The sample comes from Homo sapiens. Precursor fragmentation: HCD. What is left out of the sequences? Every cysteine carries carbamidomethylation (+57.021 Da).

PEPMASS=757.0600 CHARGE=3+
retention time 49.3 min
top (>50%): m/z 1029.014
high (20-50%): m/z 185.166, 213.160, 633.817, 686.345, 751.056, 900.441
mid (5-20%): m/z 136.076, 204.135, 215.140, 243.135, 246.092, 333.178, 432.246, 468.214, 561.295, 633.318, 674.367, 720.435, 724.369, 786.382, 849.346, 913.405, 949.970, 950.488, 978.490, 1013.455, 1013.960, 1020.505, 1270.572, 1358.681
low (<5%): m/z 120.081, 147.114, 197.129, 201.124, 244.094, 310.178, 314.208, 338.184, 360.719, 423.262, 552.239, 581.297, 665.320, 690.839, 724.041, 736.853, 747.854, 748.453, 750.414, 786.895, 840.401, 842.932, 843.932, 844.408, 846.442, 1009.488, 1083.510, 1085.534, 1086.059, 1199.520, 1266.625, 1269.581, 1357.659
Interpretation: VITGVDIVMNHHLQETSFTK
Estimated probability: 99%
Not ruled out: none
Modified residues: none
Molecular formula: C100H161N27O31S
Calculated mass: 2268.1573 Da
Mass error: +0.4 ppm
Share of listed intensity explained: 59%
Bond coverage: 11 of 19
Species: Homo sapiens
Stretches of unproven order: M9-L13, Q14-E15, T16-T19
Peak identities: 120.081 -> immonium F | 147.114 -> y1 | 185.166 -> a2 | 197.129 -> IT-H2O internal | 213.160 -> b2 | 215.140 -> IT internal | 246.092 -> MN internal | 314.208 -> b3 | 581.297 -> b11-H2O²⁺ | 686.345 -> y18³⁺ | 724.041 -> y19³⁺ | 724.369 -> y19³⁺+i | 736.853 -> y12²⁺ | 751.056 -> prec-H2O³⁺ | 786.382 -> y13²⁺ | 840.401 -> y7 | 842.932 -> y14²⁺ | 843.932 -> b15²⁺ | 900.441 -> y15²⁺ | 949.970 -> y16²⁺ | 978.490 -> y17²⁺ | 1020.505 -> y18-NH3²⁺ | 1029.014 -> y18²⁺ | 1085.534 -> y19²⁺